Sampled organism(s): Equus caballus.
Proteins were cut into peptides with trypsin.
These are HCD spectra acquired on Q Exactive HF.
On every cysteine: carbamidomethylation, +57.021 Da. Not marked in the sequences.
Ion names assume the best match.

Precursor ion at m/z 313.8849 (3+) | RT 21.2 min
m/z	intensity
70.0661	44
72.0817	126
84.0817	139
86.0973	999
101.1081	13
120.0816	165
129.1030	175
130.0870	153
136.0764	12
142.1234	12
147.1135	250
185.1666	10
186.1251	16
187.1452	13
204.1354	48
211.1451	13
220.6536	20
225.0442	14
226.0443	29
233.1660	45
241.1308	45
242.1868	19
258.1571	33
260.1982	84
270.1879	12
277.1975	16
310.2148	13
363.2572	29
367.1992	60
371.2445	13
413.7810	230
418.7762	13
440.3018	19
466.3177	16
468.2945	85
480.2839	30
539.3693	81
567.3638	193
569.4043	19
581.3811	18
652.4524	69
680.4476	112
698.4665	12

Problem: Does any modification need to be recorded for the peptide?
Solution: No modification to report.

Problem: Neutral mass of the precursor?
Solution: Using (m/z − 1.00728) × 3, the mass is 938.633 Da.

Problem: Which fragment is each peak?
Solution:
147.1135 → y1
260.1982 → y2
569.4043 → y5
363.2572 → y6^2
413.7810 → y7^2
371.2445 → b3
186.1251 → b3^2
468.2945 → b4
581.3811 → b5
680.4476 → b6
129.1030 → y1-H2O
130.0870 → y1-NH3
242.1868 → y2-H2O
187.1452 → a2
440.3018 → a4
652.4524 → a6
211.1451 → internal PL
258.1571 → internal TR
310.2148 → internal PLV
466.3177 → internal RPLV
70.0661 → immonium P
72.0817 → immonium V
84.0817 → immonium K-NH3
86.0973 → immonium L/I
101.1081 → immonium K

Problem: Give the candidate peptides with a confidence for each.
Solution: LTRPLVLK
Conf.: 0.99

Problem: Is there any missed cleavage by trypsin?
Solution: No.